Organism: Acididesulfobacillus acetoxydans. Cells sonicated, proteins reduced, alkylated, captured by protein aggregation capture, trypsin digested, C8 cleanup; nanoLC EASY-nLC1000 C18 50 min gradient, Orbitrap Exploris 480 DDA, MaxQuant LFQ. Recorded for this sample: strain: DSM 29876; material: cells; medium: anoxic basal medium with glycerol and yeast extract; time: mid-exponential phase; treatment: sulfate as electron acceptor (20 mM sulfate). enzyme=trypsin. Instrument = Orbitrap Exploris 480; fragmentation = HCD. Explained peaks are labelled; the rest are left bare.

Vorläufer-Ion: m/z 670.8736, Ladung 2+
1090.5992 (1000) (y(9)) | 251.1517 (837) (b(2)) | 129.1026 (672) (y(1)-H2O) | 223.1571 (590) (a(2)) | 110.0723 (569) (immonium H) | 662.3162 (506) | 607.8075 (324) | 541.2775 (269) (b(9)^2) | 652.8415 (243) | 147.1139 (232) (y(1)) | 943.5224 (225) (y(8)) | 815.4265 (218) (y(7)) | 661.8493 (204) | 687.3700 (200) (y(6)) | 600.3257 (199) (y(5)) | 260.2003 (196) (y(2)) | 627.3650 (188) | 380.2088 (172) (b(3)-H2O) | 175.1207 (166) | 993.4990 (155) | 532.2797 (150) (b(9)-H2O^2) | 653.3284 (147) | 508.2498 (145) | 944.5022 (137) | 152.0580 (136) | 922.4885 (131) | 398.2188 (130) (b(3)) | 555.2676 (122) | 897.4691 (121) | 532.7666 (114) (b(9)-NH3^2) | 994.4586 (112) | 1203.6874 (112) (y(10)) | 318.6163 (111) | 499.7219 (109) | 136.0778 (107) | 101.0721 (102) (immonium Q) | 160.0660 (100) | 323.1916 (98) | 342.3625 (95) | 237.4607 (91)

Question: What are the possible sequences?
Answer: HLFKQSPNELK
Confidence: 99%